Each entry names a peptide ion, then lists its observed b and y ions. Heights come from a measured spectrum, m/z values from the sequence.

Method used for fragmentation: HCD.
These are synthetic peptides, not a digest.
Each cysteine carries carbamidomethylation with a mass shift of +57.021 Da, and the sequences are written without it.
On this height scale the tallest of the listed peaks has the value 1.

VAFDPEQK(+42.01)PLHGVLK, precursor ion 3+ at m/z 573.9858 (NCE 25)
147.113 : 0.020 = y1, 171.113 : 0.200 = b2, 260.197 : 0.020 = y2, 318.181 : 0.030 = b3
416.287 : 0.020 = y4, 433.208 : 0.050 = b4, 531.327 : 0.030 = y9 2+, 595.848 : 0.020 = y10 2+
644.375 : 1.000 = y11 2+, 701.888 : 0.240 = y12 2+, 763.482 : 0.100 = y7, 775.422 : 0.780 = y13 2+
787.362 : 0.030 = b7, 810.941 : 0.330 = y14 2+, 933.588 : 0.030 = y8, 1061.647 : 0.010 = y9

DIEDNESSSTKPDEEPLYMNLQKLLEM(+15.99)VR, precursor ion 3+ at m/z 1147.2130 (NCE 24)
175.119 : 0.137 = y1, 229.118 : 0.096 = b2, 274.187 : 0.041 = y2, 358.161 : 0.055 = b3
421.223 : 0.137 = y3, 473.188 : 0.041 = b4, 516.797 : 0.055 = y8 2+, 550.265 : 0.110 = y4
573.339 : 0.055 = y9 2+, 587.231 : 0.068 = b5, 630.361 : 0.096 = y10 2+, 663.349 : 0.219 = y5
695.881 : 0.123 = y11 2+, 716.273 : 0.219 = b6, 776.433 : 0.274 = y6, 777.413 : 0.151 = y12 2+
803.305 : 0.068 = b7, 882.481 : 0.507 = y14 2+, 890.337 : 0.041 = b8, 904.528 : 0.219 = y7
943.911 : 0.055 = b17 2+, 947.002 : 0.151 = y15 2+, 977.369 : 0.041 = b9, 1011.524 : 0.219 = y16 2+
1025.442 : 0.068 = b18 2+, 1032.587 : 0.205 = y8, 1078.417 : 0.068 = b10, 1090.962 : 0.082 = b19 2+
1117.563 : 1.000 = y18 2+, 1145.671 : 0.068 = y9, 1181.611 : 0.205 = y19 2+, 1204.526 : 0.082 = b21 2+
1206.512 : 0.137 = b11, 1232.135 : 0.110 = y20 2+, 1259.714 : 0.096 = y10, 1268.555 : 0.027 = b22 2+
1275.651 : 0.151 = y21 2+, 1319.167 : 0.110 = y22 2+, 1362.683 : 0.219 = y23 2+, 1389.145 : 0.082 = b24 2+
1390.755 : 0.082 = y11, 1418.592 : 0.082 = b13, 1427.204 : 0.110 = y24 2+, 1445.687 : 0.082 = b25 2+
1541.739 : 0.041 = y26 2+, 1547.634 : 0.055 = b14, 1633.260 : 0.041 = b28 2+, 1676.677 : 0.192 = b15

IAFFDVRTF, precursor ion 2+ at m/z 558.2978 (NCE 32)
166.086 : 0.030 = y1, 185.128 : 0.480 = b2, 332.197 : 0.090 = b3, 392.703 : 0.030 = y6 2+
423.235 : 0.090 = y3, 466.237 : 0.040 = y7 2+, 522.303 : 0.890 = y4, 637.330 : 0.730 = y5
784.399 : 0.780 = y6, 849.462 : 0.010 = b7, 931.467 : 1.000 = y7, 1002.504 : 0.600 = y8

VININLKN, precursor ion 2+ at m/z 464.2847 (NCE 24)
133.061 : 0.080 = y1, 213.160 : 0.330 = b2, 261.156 : 0.060 = y2, 327.203 : 0.120 = b3
358.208 : 0.020 = y6 2+, 374.240 : 0.040 = y3, 414.751 : 0.050 = y7 2+, 440.287 : 0.020 = b4
488.283 : 0.110 = y4, 554.330 : 0.040 = b5, 601.367 : 0.120 = y5, 667.414 : 0.060 = b6
715.410 : 1.000 = y6, 828.494 : 0.120 = y7

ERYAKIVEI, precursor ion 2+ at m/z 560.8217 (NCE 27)
132.102 : 0.131 = y1, 261.145 : 0.214 = y2, 286.151 : 0.060 = b2, 360.213 : 0.131 = y3
381.219 : 0.119 = b6 2+, 430.753 : 0.381 = b7 2+, 449.214 : 0.048 = b3, 495.274 : 0.702 = b8 2+
496.300 : 0.202 = y8 2+, 520.251 : 0.167 = b4, 648.346 : 0.440 = b5, 761.430 : 0.560 = b6
860.499 : 1.000 = b7, 989.541 : 0.095 = b8